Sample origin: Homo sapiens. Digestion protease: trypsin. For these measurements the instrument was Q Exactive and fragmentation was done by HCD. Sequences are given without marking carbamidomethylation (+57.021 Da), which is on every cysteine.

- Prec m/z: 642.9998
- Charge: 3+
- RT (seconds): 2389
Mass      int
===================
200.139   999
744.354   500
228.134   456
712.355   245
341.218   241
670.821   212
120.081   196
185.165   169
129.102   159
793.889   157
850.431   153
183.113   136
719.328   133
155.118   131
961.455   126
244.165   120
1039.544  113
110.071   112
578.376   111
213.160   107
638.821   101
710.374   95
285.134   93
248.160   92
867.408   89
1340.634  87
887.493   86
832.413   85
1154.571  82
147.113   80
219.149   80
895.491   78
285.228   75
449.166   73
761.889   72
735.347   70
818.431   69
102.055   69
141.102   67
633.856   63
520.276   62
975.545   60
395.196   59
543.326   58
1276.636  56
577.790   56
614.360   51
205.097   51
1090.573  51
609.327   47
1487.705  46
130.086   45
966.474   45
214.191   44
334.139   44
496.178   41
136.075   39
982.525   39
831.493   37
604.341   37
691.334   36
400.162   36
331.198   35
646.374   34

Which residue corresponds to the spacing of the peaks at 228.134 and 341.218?
gap=113.084; residue=leucine or isoleucine (L/I); residue mass=113.084

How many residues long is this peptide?
Number of residues: 18.

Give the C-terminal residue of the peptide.
Lysine (K)

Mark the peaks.
y1+	147.11
y2+	248.16
y3+	395.20
y5+	609.33
y6+	710.37
y8+	895.49
y9+	982.53
y10+	1039.54
y10++	520.28
y11+	1154.57
y11++	577.79
y13+	1340.63
y13++	670.82
y14+	1487.71
y14++	744.35
y15++	793.89
y16++	850.43
b2+	228.13
b3+	341.22
y1-H2O+	129.10
y1-NH3+	130.09
y3-CH4SO+	331.20
y6-CH4SO+	646.37
y8-CH4SO+	831.49
y10-CH4SO+	975.55
y11-CH4SO+	1090.57
y13-CH4SO+	1276.64
y13-CH4SO++	638.82
y14-CH4SO++	712.36
y14-H2O++	735.35
y15-CH4SO++	761.89
y16-CH4SO++	818.43
a2+	200.14
int. LV-CO	185.17
int. FG	205.10
int. LV	213.16
int. FGE	334.14
int. FGED	449.17
immonium E	102.06
immonium F	120.08

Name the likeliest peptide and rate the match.
NILVFGEDGSGKTTLM(+15.99)TK
Estimated confidence: 99%
Competing matches: -

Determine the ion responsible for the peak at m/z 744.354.
Ion: y14++. m/z: 744.354. Corresponds to the last 14 residues (FGEDGSGKTTLMTK), charge 2+.

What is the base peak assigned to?
Ion a2+ is the peak at m/z 200.139: the first 2 residues (NI), charge 1+, minus CO.